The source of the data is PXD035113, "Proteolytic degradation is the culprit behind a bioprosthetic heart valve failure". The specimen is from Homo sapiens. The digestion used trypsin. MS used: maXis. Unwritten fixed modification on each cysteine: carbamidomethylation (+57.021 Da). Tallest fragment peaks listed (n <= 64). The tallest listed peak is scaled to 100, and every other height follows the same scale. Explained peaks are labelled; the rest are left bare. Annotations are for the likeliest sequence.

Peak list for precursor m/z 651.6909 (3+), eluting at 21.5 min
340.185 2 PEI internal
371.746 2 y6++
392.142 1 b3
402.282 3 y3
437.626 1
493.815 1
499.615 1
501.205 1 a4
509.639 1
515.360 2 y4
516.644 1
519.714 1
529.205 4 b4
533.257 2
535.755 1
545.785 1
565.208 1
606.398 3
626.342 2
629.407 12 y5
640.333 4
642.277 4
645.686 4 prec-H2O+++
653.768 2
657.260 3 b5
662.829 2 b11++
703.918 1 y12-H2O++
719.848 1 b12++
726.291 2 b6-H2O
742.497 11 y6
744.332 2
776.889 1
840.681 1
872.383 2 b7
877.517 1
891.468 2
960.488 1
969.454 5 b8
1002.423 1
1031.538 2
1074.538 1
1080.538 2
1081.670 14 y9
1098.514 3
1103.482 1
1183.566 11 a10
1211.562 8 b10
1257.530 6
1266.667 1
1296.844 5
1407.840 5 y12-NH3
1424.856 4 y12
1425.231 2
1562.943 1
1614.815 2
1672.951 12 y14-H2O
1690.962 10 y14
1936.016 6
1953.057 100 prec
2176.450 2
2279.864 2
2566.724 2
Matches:
#1 FDEHQSKPEILNLVKR 0.99
Molecular formula: C87H141N25O26
Bond coverage: 10 of 15
Source protein: Collagen alpha-3(VI) chain (COL6A3, P12111)
Protein's organism: Homo sapiens
Observed mass: 1952.051 Da
Order not fixed by the main ion series: F1-D2, S6-K7, E9-I10, V14-R16